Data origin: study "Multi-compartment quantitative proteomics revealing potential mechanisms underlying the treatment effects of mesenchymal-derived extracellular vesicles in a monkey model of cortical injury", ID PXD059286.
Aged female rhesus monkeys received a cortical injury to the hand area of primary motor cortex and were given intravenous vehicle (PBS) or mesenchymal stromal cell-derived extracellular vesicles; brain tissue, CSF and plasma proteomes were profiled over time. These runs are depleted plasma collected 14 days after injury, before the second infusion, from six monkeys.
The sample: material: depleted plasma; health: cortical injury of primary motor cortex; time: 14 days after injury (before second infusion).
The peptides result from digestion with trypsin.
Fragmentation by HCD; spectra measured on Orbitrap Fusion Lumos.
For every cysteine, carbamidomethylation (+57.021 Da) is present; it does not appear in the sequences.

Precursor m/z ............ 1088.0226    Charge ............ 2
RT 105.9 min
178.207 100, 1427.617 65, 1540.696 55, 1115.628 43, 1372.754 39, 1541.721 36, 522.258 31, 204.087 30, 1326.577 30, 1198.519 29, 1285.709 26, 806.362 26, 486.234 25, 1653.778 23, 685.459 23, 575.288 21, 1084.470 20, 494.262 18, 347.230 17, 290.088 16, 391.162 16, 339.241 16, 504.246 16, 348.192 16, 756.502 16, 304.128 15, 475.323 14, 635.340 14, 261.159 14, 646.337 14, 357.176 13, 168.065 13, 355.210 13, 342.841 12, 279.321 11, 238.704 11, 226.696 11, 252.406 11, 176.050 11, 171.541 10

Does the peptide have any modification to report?
No, there is none to report.

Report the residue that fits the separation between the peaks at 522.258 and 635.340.
The separation is 113.082, consistent with leucine or isoleucine (L/I) at residue mass 113.084.

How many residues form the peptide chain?
Its length is 19 residues.

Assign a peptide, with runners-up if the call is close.
LSSSFIITQNMFCAGYHAK
Confidence in the match: near certain, 99%

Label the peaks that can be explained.
- 1427.617: y12
- 1540.696: y13
- 522.258: b5
- 1326.577: y11
- 1198.519: y10
- 806.362: y7
- 1653.778: y14
- 575.288: y5
- 1084.470: y9
- 494.262: a5
- 504.246: b5-H2O
- 348.192: internal-SFI
- 635.340: b6
- 646.337: y6
- 357.176: b4-H2O
- 355.210: y3

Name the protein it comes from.
Coagulation factor X (F10, F7HM21), residues 392 to 410; it is shared, with other genes numbering 3.

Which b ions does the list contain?
b5 and b6.

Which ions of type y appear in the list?
y3, y5, y6, y7, y9, y10, y11, y12, y13 and y14.

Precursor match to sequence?
Referenced to the computed m/z of 1088.0217, the error is +0.8 ppm.